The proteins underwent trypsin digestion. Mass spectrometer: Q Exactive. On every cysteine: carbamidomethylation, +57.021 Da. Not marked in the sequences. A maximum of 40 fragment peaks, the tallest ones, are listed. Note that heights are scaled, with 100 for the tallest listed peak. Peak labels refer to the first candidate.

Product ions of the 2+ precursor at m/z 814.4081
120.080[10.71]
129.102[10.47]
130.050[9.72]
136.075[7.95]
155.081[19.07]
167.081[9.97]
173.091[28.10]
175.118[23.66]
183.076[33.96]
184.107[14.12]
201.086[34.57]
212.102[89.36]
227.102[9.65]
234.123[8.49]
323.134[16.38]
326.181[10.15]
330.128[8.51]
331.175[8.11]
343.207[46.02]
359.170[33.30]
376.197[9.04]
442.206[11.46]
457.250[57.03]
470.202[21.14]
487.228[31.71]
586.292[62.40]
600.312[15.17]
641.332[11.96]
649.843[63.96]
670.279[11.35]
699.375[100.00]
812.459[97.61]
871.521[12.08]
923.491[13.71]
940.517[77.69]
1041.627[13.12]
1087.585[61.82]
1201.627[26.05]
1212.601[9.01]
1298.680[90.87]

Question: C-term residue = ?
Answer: It is arginine (R).

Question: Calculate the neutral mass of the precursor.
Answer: The calculation (m/z − 1.00728) × 2 returns 1626.802 Da.

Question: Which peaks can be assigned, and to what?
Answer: 175.118 (y1 +R), 343.207 (y3 +PA), 457.250 (y4 +N), 586.292 (y5 +E), 699.375 (y6 +L), 812.459 (y7 +L), 940.517 (y8 +Q), 1087.585 (y9 +F), 1201.627 (y10 +N), 1298.680 (y11 +P), 649.843 (y11++), 201.086 (b2 +EA), 330.128 (b3 +E), 326.181 (y3-NH3), 923.491 (y8-NH3), 641.332 (y11-NH3++), 183.076 (b2-H2O), 670.279 (b6-H2O), 173.091 (a2), 184.107 (internal PN-CO), 212.102 (internal PN), 227.102 (internal EP), 359.170 (internal PNF), 487.228 (internal PNFQ), 600.312 (internal PNFQL), 120.080 (F immonium)

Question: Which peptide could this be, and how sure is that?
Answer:
* EAEPNFQLLENPAR	0.99

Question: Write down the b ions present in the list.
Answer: b2 and b3.

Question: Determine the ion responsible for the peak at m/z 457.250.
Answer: The ion at m/z 457.250 is y4, corresponding to the last 4 residues (NPAR), charge 1+.